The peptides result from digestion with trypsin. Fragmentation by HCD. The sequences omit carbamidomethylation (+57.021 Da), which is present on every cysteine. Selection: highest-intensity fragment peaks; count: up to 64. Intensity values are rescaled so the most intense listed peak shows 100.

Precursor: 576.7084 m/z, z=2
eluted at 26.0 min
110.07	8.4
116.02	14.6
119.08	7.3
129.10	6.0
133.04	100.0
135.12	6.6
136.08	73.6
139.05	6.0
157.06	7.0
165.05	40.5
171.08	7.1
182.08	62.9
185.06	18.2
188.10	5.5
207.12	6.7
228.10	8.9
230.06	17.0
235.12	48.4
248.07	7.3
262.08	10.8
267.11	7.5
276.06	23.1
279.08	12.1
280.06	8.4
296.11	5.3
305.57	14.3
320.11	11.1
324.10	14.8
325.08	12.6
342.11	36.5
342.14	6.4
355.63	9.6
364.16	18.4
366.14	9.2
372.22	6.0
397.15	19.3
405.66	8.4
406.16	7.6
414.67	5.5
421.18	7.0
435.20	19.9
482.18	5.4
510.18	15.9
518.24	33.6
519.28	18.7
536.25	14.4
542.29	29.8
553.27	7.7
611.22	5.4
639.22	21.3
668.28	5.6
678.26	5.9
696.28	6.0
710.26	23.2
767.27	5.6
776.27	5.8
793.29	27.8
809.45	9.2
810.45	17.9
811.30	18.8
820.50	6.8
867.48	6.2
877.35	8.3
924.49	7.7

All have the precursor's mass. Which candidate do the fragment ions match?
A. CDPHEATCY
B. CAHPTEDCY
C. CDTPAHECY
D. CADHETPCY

CDPHEATCY, option A. How many b and y ions does each candidate match? 11 for A, 5 for B, 6 for C and 4 for D.

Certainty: secure, 99%
Annotation: immonium H (110.07); a1 (133.04); immonium Y (136.08); y1 (182.08); int. PH-CO (207.12); int. PH (235.12); a2 (248.07); int. TC (262.08); int. HE (267.11); b2 (276.06); b5^2+ (320.11); y2-H2O (324.10); y2 (342.11); b6^2+ (355.63); int. PHE (364.16); b7-H2O^2+ (397.15); b7^2+ (406.16); int. PHEA (435.20); a4 (482.18); b4 (510.18); int. PHEAT (536.25); a5 (611.22); b5 (639.22); int. PHEATC (696.28); b6 (710.26); b7-H2O (793.29); b7 (811.30); y7 (877.35)